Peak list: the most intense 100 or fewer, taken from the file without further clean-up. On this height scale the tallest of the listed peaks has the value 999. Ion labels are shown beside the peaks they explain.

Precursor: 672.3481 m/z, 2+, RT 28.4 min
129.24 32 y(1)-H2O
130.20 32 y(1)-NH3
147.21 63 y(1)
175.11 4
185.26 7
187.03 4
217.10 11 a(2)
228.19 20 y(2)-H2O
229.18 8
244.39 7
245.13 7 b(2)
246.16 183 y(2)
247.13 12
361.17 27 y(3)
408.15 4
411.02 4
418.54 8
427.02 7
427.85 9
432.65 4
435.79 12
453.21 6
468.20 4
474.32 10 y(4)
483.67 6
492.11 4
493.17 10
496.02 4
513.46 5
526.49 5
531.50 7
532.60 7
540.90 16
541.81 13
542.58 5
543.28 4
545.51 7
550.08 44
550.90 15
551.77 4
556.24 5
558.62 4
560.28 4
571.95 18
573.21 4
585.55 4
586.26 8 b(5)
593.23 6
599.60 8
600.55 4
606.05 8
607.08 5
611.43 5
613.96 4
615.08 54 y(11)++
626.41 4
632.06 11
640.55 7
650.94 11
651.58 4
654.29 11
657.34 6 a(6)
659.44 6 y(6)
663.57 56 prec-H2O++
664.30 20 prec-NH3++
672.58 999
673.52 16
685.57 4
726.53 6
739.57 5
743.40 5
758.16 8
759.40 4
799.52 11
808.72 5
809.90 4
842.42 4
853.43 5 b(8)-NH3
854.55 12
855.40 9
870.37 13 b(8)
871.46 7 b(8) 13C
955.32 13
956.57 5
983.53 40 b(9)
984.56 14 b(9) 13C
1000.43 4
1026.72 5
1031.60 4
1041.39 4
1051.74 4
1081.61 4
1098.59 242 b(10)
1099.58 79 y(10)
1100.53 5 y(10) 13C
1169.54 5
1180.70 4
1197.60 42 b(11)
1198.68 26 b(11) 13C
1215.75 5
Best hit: DEQGRVNALDVK, probability 99%
Molecular formula: C55H94N18O21
Calculated mass: 1342.6841 Da
Precursor mass error: -1.8 ppm
Share of listed intensity explained: 40%
Backbone bonds with an ion: 8 of 11
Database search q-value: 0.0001
Observed mass: 1342.682 Da
Residues the ladder does not order: Q3-R5, N7-A8

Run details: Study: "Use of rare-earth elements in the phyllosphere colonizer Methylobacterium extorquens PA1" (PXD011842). Material from Methylorubrum extorquens PA1 was analysed. Conditions of this sample: strain: PA1; material: bacterial cells; setting: in planta (Arabidopsis thaliana phyllosphere). Digested with trypsin. Precursors were fragmented using HCD; instrument: Orbitrap Fusion. Fragment masses are of low resolution, good to about 0.5 m/z.